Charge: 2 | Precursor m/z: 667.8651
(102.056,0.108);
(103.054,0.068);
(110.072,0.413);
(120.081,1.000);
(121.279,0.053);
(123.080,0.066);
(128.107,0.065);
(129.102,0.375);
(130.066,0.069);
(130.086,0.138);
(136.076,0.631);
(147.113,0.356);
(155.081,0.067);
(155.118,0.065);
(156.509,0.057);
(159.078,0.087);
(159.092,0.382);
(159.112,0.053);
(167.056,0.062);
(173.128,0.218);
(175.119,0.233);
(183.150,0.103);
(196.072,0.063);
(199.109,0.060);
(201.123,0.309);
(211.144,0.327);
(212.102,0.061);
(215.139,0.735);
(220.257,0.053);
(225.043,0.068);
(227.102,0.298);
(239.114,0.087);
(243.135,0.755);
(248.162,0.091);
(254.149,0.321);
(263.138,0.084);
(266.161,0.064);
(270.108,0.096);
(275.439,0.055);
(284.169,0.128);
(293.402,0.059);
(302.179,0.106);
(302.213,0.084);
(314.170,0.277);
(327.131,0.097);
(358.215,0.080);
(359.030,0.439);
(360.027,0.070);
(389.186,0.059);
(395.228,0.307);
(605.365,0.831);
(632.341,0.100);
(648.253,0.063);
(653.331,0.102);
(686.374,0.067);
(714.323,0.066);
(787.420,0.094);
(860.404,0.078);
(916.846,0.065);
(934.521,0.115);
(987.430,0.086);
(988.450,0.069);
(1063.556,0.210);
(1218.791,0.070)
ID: ASIESEIPLFTK [confident]
Mods: none
Elemental formula: C61H99N13O20
Precursor error: +2.0 ppm
Matched intensity: 35%
Cleavages seen: 8 of 11
Protein: Plastid lipid-associated protein/fibrillin conserved domain-containing protein (PTTT1_LOCUS54028, A0A8J9SJ76)
Protein positions: 212-223
Organism: Phaeodactylum tricornutum
Residues the ladder does not order: S5-I7, P8-L9
Interpreted peaks:
y1+ 147.113
y2+ 248.162
y3+ 395.228
y5+ 605.365
y8+ 934.521
y9+ 1063.556
y11++ 632.341
b2+ 159.078
y1-H2O+ 129.102
y1-NH3+ 130.086
b3-H2O+ 254.149
PLF internal 358.215
imm. E 102.056
imm. F 120.081

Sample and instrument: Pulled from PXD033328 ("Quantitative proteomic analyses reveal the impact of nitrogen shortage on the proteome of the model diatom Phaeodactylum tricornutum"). Sample origin: Phaeodactylum tricornutum. 20 µg protein stacked in NuPAGE gel, in-gel trypsin digestion, tip-based strong cation exchange into 4 fractions, C18 desalting; nanoLC (Reprosil C18, 140 min gradient) on Q Exactive HF, data-dependent MS/MS. enzyme=trypsin. How were the spectra acquired? On Q Exactive HF, using HCD.